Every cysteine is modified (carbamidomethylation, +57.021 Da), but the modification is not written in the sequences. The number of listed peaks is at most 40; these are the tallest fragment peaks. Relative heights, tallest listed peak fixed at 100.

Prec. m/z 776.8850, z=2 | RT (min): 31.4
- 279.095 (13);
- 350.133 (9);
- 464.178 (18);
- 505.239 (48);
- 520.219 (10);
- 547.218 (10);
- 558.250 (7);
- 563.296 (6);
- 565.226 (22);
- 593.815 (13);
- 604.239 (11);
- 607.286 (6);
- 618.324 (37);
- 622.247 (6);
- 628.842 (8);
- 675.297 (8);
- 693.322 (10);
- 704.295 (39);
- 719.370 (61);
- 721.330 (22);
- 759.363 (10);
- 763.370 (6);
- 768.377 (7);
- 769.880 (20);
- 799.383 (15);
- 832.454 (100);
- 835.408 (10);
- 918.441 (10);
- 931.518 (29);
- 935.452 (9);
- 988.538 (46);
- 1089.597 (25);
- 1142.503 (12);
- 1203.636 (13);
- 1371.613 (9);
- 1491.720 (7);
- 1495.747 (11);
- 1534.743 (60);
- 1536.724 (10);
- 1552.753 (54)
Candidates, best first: {"YDANTGVLTISENR": "99%"}
Modifications: none
Elemental formula: C65H105N19O25
Bond coverage: 9 of 13
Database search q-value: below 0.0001
Organism: Flavobacterium johnsoniae
Order taken from the database: Y1-D2, S11-R14
Peak identities:
- 279.095 (13) = b2;
- 350.133 (9) = b3;
- 464.178 (18) = b4;
- 505.239 (48) = y4;
- 520.219 (10) = none;
- 547.218 (10) = b5-H2O;
- 558.250 (7) = none;
- 563.296 (6) = none;
- 565.226 (22) = b5;
- 593.815 (13) = y11-NH3 2+;
- 604.239 (11) = b6-H2O;
- 607.286 (6) = none;
- 618.324 (37) = y5;
- 622.247 (6) = b6;
- 628.842 (8) = y12-H2O 2+;
- 675.297 (8) = none;
- 693.322 (10) = none;
- 704.295 (39) = b7-NH3;
- 719.370 (61) = y6;
- 721.330 (22) = none;
- 759.363 (10) = none;
- 763.370 (6) = none;
- 768.377 (7) = p-NH3 2+;
- 769.880 (20) = none;
- 799.383 (15) = none;
- 832.454 (100) = y7;
- 835.408 (10) = none;
- 918.441 (10) = none;
- 931.518 (29) = y8;
- 935.452 (9) = b9;
- 988.538 (46) = y9;
- 1089.597 (25) = y10;
- 1142.503 (12) = none;
- 1203.636 (13) = y11;
- 1371.613 (9) = none;
- 1491.720 (7) = none;
- 1495.747 (11) = none;
- 1534.743 (60) = none;
- 1536.724 (10) = none;
- 1552.753 (54) = p

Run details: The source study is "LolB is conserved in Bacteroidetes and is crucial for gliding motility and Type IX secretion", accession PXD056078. Biological source: Flavobacterium johnsoniae. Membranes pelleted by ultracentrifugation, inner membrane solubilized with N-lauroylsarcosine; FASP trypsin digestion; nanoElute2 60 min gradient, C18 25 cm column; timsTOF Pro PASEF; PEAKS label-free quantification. The proteins had been digested by trypsin. The experiment used timsTOF Pro as its mass spectrometer.